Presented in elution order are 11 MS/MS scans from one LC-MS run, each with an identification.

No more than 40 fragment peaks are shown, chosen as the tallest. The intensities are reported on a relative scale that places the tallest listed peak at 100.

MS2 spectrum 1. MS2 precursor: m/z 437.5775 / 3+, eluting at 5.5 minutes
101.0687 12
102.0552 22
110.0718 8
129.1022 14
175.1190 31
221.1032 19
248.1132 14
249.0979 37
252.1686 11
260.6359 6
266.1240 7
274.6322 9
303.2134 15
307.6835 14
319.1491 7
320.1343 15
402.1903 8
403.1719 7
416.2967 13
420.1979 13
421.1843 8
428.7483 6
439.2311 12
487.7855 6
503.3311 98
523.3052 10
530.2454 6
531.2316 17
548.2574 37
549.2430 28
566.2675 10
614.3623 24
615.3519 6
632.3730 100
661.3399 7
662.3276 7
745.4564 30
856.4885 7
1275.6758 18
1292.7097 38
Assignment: QHATQIESLKR (prob. 99%)
Peaks accounted for: 102.06: imm(E) | 110.07: imm(H) | 175.12: y1 | 248.11: b2-H2O | 249.10: b2-NH3 | 252.17: y4(2+) | 266.12: b2 | 274.63: b5-H2O(2+) | 303.21: y2 | 307.68: y5-H2O(2+) | 319.15: b3-H2O | 320.13: b3-NH3 | 416.30: y3 | 420.20: b4-H2O | 421.18: b4-NH3 | 428.75: y7-NH3(2+) | 487.79: y8(2+) | 503.33: y4 | 523.31: y9(2+) | 548.26: b5-H2O | 549.24: b5-NH3 | 566.27: b5 | 614.36: y5-H2O | 615.35: y5-NH3 | 632.37: y5 | 661.34: b6-H2O | 662.33: b6-NH3 | 745.46: y6 | 856.49: y7-NH3

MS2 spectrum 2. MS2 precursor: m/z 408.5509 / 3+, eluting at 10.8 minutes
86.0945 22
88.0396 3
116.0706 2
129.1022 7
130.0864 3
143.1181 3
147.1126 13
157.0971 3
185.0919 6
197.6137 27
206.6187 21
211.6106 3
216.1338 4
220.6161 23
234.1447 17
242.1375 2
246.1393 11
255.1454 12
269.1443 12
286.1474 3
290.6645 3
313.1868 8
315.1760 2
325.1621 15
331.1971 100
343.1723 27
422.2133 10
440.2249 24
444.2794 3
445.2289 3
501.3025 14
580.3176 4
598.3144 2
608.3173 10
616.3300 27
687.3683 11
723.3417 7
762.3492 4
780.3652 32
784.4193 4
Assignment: ERGPPADGIPSK (prob. 99%)
Peaks accounted for: 86.09: imm(L/I) | 88.04: imm(D) | 129.10: y1-H2O | 130.09: y1-NH3 | 147.11: y1 | 157.10: y3-H2O(2+) | 185.09: int PS | 211.61: b4-H2O(2+) | 216.13: y2-H2O | 220.62: b4(2+) | 234.14: y2 | 269.14: b5(2+) | 286.15: b2 | 313.19: y3-H2O | 315.18: a3 | 325.16: b3-H2O | 331.20: y3 | 343.17: b3 | 422.21: b4-H2O | 440.22: b4 | 444.28: y4 | 501.30: y5 | 580.32: a6 | 598.31: y6-H2O | 608.32: b6 | 616.33: y6 | 687.37: y7 | 723.34: b7 | 762.35: b8-H2O | 780.37: b8 | 784.42: y8

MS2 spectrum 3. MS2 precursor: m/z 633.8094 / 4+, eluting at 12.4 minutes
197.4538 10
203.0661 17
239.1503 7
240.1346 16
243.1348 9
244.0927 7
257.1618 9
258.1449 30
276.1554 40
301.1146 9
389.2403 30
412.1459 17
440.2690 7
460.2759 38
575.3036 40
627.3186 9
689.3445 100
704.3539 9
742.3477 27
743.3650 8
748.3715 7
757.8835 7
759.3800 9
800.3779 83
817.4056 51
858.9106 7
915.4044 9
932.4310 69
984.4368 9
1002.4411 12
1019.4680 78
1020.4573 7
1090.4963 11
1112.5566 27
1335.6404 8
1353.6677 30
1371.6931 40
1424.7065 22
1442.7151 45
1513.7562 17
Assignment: KQQQNDKLETTGAASDQNDALEK (prob. 99%)
Peaks accounted for: 203.07: int SD | 239.15: b2-H2O | 240.13: b2-NH3 | 243.13: int LE | 244.09: int DQ | 257.16: b2 | 258.14: y2-H2O | 276.16: y2 | 301.11: int NDA | 389.24: y3 | 460.28: y4 | 575.30: y5 | 627.32: b5 | 689.34: y6 | 742.35: b6 | 748.37: b14-H2O(2+) | 800.38: y7-NH3 | 817.41: y7 | 915.40: y8-NH3 | 932.43: y8 | 1002.44: y9-NH3 | 1019.47: y9 | 1090.50: y10 | 1112.56: b9 | 1353.67: b12-H2O | 1371.69: b12 | 1424.71: b13-H2O | 1442.72: b13 | 1513.76: b14

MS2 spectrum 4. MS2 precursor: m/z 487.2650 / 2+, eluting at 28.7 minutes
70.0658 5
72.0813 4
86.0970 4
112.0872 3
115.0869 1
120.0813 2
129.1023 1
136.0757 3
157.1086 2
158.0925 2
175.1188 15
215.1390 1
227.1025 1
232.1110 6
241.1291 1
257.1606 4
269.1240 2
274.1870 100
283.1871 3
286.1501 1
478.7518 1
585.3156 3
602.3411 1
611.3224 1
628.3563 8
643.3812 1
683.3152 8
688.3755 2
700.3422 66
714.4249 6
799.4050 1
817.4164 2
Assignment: RELWDVR (prob. 99%)
Peaks accounted for: 72.08: imm(V) | 86.10: imm(L/I) | 112.09: imm(R-NH3) | 157.11: y1-H2O | 158.09: y1-NH3 | 175.12: y1 | 257.16: y2-NH3 | 269.12: b2-NH3 | 274.19: y2 | 286.15: b2 | 478.75: precursor-NH3(2+) | 585.32: b4 | 683.32: b5-NH3 | 688.38: y5 | 700.34: b5 | 799.41: b6 | 817.42: y6

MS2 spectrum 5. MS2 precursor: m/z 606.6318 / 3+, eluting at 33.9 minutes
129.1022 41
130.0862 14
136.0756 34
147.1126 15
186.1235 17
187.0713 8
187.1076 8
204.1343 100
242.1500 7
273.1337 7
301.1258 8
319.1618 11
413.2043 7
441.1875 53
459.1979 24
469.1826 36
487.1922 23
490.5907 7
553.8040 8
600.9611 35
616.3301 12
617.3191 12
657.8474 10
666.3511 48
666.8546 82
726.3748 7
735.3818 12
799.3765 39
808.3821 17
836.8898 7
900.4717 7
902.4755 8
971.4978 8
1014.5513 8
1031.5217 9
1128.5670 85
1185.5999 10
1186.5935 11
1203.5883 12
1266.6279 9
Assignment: EGYHPEAYRVPSLDGK (prob. 90%)
Peaks accounted for: 129.10: y1-H2O | 130.09: y1-NH3 | 136.08: imm(Y) | 147.11: y1 | 186.12: y2-H2O | 187.07: b2 | 187.11: y2-NH3 | 204.13: y2 | 319.16: y3 | 413.20: int PSLD | 459.20: a4 | 469.18: b4-H2O | 487.19: b4 | 600.96: precursor-NH3(3+) | 616.33: y6 | 666.35: y12(2+)

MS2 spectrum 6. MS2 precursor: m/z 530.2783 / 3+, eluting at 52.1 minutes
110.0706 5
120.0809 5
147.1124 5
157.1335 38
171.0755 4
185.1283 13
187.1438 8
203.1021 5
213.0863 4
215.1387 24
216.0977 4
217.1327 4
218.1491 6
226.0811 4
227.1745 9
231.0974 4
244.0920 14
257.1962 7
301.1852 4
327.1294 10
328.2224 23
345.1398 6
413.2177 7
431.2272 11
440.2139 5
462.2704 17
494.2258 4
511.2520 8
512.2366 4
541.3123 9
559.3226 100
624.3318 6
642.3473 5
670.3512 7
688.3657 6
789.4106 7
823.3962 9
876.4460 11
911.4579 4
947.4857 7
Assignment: ALNETLASTEPPFAK (prob. 99%)
Peaks accounted for: 120.08: imm(F) | 147.11: y1 | 157.13: a2 | 185.13: b2 | 187.14: int TL-CO | 203.10: int ET-CO | 213.09: int ET-H2O | 215.14: int TL | 216.10: int NE-CO | 218.15: y2 | 226.08: int NE-H2O | 231.10: int ET | 244.09: int NE | 327.13: int NET-H2O | 345.14: int NET | 413.22: int PPFA | 462.27: y4 | 511.25: b5-H2O | 512.24: b5-NH3 | 559.32: y5 | 624.33: b6-H2O | 642.35: b6 | 670.35: y6-H2O | 688.37: y6 | 789.41: y7 | 876.45: y8 | 947.49: y9

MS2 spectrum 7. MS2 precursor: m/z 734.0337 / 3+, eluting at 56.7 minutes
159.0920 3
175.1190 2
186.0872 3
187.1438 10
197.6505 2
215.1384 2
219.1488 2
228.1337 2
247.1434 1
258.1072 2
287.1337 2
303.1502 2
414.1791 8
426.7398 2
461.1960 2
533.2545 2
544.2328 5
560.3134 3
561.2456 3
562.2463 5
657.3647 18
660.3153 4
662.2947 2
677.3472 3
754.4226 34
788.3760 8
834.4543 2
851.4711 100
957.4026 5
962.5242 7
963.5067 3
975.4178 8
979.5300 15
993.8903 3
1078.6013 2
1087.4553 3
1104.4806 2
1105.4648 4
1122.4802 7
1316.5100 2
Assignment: SSTGQTPMGQFVQPPPSAGGLR (prob. 90%)
Peaks accounted for: 175.12: y1 | 186.09: int GQ | 219.15: int FV-CO | 228.13: int VQ | 247.14: int FV | 258.11: b3-H2O | 287.13: int TGQ | 414.18: int PMGQ | 461.20: b5 | 544.23: b6-H2O | 560.31: y6 | 561.25: int PMGQF | 562.25: b6 | 657.36: y7 | 660.32: int PMGQFV | 754.42: y8 | 834.45: y9-NH3 | 851.47: y9 | 957.40: b10-H2O | 975.42: b10 | 979.53: y10 | 1078.60: y11 | 1104.48: b11-H2O | 1105.46: b11-NH3 | 1122.48: b11

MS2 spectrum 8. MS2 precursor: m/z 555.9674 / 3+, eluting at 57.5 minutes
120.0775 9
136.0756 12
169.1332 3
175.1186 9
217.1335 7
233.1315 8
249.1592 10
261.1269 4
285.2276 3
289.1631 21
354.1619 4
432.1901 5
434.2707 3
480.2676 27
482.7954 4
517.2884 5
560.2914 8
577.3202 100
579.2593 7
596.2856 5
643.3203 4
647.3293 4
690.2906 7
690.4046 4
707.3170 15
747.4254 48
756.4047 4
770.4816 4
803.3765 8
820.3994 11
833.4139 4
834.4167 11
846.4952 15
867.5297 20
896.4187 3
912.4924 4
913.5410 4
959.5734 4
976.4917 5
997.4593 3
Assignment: M(ox)LGNFQLVGIPPAHR (prob. 99%)
Peaks accounted for: 175.12: y1 | 233.13: a2 | 261.13: b2 | 289.16: y5(2+) | 432.19: b4 | 480.27: y4 | 560.29: y5-NH3 | 577.32: y5 | 579.26: b5 | 643.32: b6-CH4SO | 690.29: b6-NH3 | 690.40: y6 | 707.32: b6 | 747.43: y7 | 756.40: b7-CH4SO | 803.38: b7-NH3 | 820.40: b7 | 846.50: y8 | 912.49: b9-CH4SO | 959.57: y9 | 976.49: b9

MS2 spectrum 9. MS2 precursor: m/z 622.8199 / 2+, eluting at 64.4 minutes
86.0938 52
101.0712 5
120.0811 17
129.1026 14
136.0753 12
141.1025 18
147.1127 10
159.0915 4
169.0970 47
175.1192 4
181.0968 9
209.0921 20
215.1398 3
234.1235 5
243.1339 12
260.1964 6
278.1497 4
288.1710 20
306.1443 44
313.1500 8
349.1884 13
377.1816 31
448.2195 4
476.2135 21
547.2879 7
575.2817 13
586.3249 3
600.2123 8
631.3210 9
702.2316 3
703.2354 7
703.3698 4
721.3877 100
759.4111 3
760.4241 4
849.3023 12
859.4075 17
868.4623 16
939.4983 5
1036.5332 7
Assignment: (pyro)-QPPAFPSQYVK (prob. 99%)
Peaks accounted for: 101.07: imm(Q) | 120.08: imm(F) | 129.10: y1-H2O | 136.08: imm(Y) | 141.10: int PA-CO | 147.11: y1 | 169.10: int PA | 181.10: a2 | 209.09: b2 | 278.15: a3 | 306.14: b3 | 313.15: int PSQ | 349.19: a4 | 377.18: b4 | 476.21: int PSQY | 575.28: int PSQYV | 721.39: y6 | 868.46: y7 | 939.50: y8

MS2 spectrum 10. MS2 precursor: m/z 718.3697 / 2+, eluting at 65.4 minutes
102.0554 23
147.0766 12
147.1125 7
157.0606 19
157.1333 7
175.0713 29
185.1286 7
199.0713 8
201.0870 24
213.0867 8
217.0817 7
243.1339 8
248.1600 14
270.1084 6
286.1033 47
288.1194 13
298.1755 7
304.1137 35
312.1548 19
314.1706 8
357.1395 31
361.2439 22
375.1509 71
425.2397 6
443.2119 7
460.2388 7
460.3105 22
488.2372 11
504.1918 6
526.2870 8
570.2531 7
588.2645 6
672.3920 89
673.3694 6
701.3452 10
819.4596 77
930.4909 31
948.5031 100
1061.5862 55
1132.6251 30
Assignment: SSEAIEFPDVLTK (prob. 99%)
Peaks accounted for: 102.06: imm(E) | 147.08: a2 | 147.11: y1 | 157.06: b2-H2O | 157.13: int AI-CO | 175.07: b2 | 185.13: int AI | 199.07: int SE-H2O | 201.09: int EA | 213.09: int PD | 217.08: int SE | 243.13: int IE | 248.16: y2 | 270.11: int SEA-H2O | 286.10: b3-H2O | 288.12: int SEA | 304.11: b3 | 312.15: int PDV | 314.17: int EAI | 357.14: b4-H2O | 361.24: y3 | 375.15: b4 | 425.24: int PDVL | 443.21: int EAIE | 460.24: a5 | 460.31: y4 | 488.24: b5 | 526.29: int PDVLT | 672.39: y6 | 819.46: y7 | 930.49: y8-H2O | 948.50: y8 | 1061.59: y9 | 1132.63: y10

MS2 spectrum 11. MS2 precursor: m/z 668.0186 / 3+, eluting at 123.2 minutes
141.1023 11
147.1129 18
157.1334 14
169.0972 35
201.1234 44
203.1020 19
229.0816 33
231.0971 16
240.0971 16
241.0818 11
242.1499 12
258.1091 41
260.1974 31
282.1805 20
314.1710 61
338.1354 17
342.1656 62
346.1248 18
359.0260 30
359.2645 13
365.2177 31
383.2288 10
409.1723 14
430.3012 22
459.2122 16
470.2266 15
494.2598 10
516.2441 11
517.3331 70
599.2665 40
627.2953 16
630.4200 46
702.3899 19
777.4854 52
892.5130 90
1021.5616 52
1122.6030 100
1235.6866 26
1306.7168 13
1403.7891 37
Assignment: (ac)-ADIQEPAITEDFLSAVLK (prob. 99%)
Peaks accounted for: 141.10: int PA-CO | 147.11: y1 | 169.10: int PA | 201.12: int LS | 203.10: int TE-CO | 229.08: b2 | 231.10: int TE | 240.10: int QE-H2O | 242.15: int IQ | 258.11: int QE | 260.20: y2 | 282.18: int PAI | 314.17: a3 | 342.17: b3 | 346.12: int TED | 359.26: y3 | 383.23: int PAIT | 430.30: y4 | 470.23: b4 | 517.33: y5 | 599.27: b5 | 627.30: int PAITED | 630.42: y6 | 702.39: y13(2+) | 777.49: y7 | 892.51: y8 | 1021.56: y9 | 1122.60: y10 | 1235.69: y11 | 1306.72: y12 | 1403.79: y13

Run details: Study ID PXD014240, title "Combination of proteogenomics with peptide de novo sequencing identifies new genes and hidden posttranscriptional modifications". This sample is of Sordaria macrospora origin. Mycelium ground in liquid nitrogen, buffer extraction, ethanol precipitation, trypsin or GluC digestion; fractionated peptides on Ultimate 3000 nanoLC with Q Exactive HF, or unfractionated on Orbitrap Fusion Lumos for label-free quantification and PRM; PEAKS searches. Experimental condition: strain: R19027 (wild type); genotype: wild type; genome: PRJNA391581; material: mycelium; time: 7 days; medium: BMM liquid medium; method: trypsin digestion, pH 8. Peptides were produced with trypsin as the protease.